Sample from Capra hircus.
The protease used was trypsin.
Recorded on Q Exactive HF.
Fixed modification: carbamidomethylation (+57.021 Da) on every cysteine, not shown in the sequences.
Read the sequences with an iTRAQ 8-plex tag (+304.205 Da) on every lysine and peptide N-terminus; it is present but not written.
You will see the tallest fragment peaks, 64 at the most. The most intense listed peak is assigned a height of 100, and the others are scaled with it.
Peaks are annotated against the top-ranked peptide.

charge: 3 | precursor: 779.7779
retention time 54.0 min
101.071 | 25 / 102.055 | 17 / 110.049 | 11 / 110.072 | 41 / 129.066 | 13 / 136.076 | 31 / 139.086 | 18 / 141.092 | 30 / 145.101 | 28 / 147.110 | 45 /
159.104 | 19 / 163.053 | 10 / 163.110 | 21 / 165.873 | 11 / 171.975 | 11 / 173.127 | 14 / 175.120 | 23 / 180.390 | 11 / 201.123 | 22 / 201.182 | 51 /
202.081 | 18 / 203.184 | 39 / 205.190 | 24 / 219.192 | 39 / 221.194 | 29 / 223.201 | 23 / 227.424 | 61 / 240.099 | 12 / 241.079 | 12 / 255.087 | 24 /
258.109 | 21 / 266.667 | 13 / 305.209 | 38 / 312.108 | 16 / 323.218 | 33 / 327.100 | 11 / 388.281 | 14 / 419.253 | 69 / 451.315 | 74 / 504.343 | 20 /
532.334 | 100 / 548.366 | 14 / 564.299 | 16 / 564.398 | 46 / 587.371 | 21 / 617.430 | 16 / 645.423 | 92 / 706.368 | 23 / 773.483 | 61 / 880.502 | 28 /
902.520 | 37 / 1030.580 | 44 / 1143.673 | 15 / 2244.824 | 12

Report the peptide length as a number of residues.
15 residues in total.

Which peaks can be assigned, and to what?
[(451.315, "y_1"), (564.398, "y_2"), (880.502, "y_5"), (419.253, "b_1"), (532.334, "b_2"), (645.423, "b_3"), (773.483, "b_4"), (902.520, "b_5"), (1030.580, "b_6"), (1143.673, "b_7"), (504.343, "a_2"), (617.430, "a_3"), (101.071, "Q immonium"), (102.055, "E immonium"), (305.209, "tag ion")]

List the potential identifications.
1) NLLQEQLNSLSNDIK	99%